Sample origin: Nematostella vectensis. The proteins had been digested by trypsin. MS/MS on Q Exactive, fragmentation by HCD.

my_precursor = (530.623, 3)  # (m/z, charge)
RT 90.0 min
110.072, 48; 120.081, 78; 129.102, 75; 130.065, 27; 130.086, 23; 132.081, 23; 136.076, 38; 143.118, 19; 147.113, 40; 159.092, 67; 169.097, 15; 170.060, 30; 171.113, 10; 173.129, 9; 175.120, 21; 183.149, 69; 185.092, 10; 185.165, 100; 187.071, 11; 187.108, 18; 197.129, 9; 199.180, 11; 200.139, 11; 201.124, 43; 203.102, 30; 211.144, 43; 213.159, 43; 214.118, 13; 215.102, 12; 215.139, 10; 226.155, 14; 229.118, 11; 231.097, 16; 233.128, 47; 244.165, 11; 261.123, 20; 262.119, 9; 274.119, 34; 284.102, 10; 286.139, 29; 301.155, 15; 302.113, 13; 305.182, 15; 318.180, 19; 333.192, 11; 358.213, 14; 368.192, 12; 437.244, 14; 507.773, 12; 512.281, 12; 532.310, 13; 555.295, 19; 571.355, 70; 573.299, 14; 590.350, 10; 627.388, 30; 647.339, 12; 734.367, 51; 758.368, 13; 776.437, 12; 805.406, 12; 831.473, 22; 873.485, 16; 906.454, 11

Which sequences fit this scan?
IVPIFNTASDNLSAK
Match probability: 99%

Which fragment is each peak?
147.113 y1 +K, 305.182 y3 +SA, 532.310 y5 +NL, 647.339 y6 +D, 734.367 y7 +S, 805.406 y8 +A, 906.454 y9 +T, 213.159 b2 +IV, 129.102 y1-H2O, 130.086 y1-NH3, 200.139 y2-H2O, 201.124 y2-NH3, 185.165 a2, 358.213 internal PIF, 120.081 F immonium

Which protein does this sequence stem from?
Cytochrome P450 (NEMVEDRAFT_v1g176140, A7T162), residues 139 to 153.

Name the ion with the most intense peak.
m/z 185.165 is assigned as a2, that is, the first 2 residues (IV), charge 1+, minus CO.